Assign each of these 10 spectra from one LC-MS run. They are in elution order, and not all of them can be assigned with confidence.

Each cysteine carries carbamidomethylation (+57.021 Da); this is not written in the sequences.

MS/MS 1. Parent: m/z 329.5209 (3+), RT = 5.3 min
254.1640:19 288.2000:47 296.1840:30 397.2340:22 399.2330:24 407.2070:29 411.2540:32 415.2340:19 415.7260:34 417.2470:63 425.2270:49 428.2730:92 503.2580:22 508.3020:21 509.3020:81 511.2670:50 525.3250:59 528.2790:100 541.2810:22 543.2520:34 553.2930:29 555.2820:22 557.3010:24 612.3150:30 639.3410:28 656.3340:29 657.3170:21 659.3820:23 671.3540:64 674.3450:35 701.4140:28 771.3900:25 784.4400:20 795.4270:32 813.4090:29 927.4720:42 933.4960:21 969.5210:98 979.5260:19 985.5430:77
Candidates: none found

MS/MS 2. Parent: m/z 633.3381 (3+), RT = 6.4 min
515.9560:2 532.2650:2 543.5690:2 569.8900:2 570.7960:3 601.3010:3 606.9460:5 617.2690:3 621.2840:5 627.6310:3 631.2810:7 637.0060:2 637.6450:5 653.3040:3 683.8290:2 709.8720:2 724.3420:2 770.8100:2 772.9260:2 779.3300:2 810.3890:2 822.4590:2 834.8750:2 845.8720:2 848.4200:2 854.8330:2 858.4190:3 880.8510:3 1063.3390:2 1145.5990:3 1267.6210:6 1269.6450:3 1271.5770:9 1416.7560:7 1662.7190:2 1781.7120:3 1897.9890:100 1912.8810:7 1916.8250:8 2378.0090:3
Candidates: unidentified

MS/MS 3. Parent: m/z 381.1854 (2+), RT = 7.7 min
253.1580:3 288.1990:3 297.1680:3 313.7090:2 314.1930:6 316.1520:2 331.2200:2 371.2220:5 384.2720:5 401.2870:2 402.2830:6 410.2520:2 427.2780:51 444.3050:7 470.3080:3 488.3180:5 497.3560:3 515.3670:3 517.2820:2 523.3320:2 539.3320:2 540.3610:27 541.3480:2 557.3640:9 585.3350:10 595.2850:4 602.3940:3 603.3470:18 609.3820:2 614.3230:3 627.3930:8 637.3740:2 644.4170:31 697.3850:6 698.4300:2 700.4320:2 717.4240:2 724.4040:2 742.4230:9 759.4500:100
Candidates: unknown

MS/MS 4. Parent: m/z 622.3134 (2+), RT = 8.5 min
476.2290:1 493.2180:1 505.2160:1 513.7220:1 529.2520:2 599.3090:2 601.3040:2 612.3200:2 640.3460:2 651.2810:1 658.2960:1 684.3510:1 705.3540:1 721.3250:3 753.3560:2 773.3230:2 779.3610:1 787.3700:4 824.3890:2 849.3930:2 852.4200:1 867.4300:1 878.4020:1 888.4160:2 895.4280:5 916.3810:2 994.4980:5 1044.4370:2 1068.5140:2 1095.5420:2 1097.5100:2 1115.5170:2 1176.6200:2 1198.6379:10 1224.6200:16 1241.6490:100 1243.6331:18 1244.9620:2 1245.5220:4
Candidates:
  KNDVPPEDTTK, probability 0.55
Marked peaks: y7 (787.3700) | b8-NH3 (878.4020) | b8 (895.4280) | b10 (1097.5100) | y10 (1115.5170)

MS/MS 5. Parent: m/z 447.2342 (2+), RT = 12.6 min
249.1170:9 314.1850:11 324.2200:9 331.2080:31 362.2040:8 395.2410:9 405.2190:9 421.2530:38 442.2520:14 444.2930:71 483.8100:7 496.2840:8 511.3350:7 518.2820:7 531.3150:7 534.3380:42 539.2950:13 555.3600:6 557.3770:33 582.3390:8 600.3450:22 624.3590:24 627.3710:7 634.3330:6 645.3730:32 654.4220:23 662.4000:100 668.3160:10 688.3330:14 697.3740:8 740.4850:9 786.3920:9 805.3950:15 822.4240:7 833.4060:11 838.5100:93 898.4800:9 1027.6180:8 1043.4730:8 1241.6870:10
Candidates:
  ACQIFVR, probability 0.90
Chemical formula: C39H64N12O10S | Mass error: -5.7 ppm | Bonds covered: 4 of 6 | Source protein: Heterogeneous nuclear ribonucleoprotein M (Hnrnpm, Q9D0E1) | Protein positions: 651-657 | Order not shown by the fragments: F5-R7
Marked peaks: y3 (421.2530) | y4 (534.3380) | y5-NH3 (645.3730) | y5 (662.4000) | y6-NH3 (805.3950) | y6 (822.4240)
Likely co-fragmented peptide: VM[+15.9949]EKPSPLLVGR, 3+, precursor 447.92. Ions: y3 (331.2080) | y4 (444.2930) | y5 (557.3770) | b6 (688.3330) | y8 (838.5100)

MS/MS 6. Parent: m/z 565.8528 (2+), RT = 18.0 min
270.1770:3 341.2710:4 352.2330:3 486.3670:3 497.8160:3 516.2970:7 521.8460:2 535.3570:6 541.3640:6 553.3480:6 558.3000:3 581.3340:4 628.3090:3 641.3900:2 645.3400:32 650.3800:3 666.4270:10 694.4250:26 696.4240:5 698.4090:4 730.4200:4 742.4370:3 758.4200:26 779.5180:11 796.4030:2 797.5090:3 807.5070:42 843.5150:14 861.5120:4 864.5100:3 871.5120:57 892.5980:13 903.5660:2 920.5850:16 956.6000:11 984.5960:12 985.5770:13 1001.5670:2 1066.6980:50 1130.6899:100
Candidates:
  IRVM[+15.9949]ELLLK, probability 0.90
Chemical formula: C51H95N13O13S | Mass error: +1.5 ppm | Bonds covered: 6 of 8 | Order not shown by the fragments: I1-R2, V3-M4
Marked peaks: a3 (341.2710) | b3-NH3 (352.2330) | y4 (486.3670) | b4 (516.2970) | b5-NH3 (628.3090) | b5 (645.3400) | b6-CH4SO (694.4250) | b6 (758.4200) | y7-CH4SO (797.5090) | b7-CH4SO (807.5070) | y7-H2O (843.5150) | y7 (861.5120) | b7 (871.5120) | a8 (956.6000) | b8 (984.5960)

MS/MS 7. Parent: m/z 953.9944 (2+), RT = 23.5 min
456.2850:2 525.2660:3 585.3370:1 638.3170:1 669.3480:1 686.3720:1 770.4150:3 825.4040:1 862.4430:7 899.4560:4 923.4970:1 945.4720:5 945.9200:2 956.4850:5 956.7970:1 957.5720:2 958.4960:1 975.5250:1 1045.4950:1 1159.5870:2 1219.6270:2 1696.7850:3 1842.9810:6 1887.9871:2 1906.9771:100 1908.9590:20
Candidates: unknown

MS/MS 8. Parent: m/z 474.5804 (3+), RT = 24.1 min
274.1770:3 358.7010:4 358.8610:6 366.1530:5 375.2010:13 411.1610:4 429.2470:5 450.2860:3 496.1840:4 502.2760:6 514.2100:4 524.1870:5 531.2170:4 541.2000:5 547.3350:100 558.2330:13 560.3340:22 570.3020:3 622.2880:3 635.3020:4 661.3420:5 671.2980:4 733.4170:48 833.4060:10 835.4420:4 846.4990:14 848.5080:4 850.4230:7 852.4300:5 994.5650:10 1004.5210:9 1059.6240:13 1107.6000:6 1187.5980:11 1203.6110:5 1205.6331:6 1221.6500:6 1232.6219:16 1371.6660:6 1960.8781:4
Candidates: no reliable match

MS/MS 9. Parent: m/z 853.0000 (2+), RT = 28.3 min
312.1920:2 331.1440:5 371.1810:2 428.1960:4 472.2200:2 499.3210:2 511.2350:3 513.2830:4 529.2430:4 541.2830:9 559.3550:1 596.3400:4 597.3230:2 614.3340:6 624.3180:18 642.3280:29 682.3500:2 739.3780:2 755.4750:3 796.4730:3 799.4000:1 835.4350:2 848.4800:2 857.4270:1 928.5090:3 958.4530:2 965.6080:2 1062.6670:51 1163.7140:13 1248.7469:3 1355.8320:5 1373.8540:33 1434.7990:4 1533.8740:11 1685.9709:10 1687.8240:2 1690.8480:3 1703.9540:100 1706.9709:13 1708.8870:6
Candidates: not identified
A peptide near this m/z would explain some peaks: IGCPLTPLPPVSIAIR, 2+, precursor 852.50. Ions: b3 (331.1440) | b4 (428.1960) | b5 (541.2830) | y5 (559.3550) | b6 (642.3280) | b7 (739.3780) | y7 (755.4750) | y9 (965.6080) | y10 (1062.6670) | y11 (1163.7140) | y13 (1373.8540) | y14 (1533.8740)

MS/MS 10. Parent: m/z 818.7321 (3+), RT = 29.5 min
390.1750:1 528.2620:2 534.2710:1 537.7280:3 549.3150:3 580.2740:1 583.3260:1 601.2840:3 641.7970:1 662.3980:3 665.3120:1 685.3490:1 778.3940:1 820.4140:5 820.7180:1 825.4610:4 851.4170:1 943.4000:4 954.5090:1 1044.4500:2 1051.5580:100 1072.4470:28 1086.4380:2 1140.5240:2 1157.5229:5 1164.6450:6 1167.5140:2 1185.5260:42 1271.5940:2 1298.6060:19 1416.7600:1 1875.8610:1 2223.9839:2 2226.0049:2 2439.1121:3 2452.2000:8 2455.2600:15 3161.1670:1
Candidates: no peptide assigned

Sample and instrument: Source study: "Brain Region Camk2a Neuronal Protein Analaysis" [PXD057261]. This one is from Mus musculus. Sample details: extract: BONCAT-labelled protein enrichment (DBCO beads). The proteins had been digested by trypsin. Tandem mass spectra were obtained on timsTOF Pro.